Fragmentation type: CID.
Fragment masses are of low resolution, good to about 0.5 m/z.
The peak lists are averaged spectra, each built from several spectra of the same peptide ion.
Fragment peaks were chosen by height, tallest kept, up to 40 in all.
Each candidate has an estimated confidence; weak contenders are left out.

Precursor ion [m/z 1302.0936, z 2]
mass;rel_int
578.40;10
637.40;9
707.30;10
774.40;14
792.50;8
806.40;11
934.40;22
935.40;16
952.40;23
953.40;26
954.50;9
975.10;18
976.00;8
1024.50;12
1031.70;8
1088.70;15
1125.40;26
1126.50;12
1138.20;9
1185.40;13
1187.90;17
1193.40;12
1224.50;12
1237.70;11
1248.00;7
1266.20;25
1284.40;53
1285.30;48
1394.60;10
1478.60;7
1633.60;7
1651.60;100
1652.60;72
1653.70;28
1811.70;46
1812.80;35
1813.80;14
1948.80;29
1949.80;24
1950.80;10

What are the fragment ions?
b6-H2O (637.40) | y6 (707.30) | b7-H2O (774.40) | b7 (792.50) | y7 (806.40) | b8-H2O (934.40) | b8 (952.40) | y8 (953.40) | y8+i (954.50) | y17²⁺ (975.10) | y9 (1024.50) | y18²⁺ (1031.70) | y19²⁺ (1088.70) | y10 (1125.40) | y10+i (1126.50) | y20²⁺ (1138.20) | y11 (1224.50) | y22²⁺ (1237.70) | y13 (1394.60) | b13 (1478.60) | y15 (1651.60) | y15+i (1652.60) | y16 (1811.70) | y16+i (1812.80) | y17 (1948.80) | y17+i (1949.80)

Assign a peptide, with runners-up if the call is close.
- EAQVNIHC[Carbamidomethyl]PC[Carbamidomethyl]GLVTAFVEC[Carbamidomethyl]EGGR (99%)

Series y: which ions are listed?
y6, y7, y8, y9, y10, y11, y13, y15, y16, y17, y18, y19, y20 and y22.

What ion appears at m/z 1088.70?
The peak at m/z 1088.70 is the ion y19²⁺, which here means the last 19 residues (NIHCPCGLVTAFVECEGGR), charge 2+.

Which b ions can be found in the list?
b7, b8 and b13.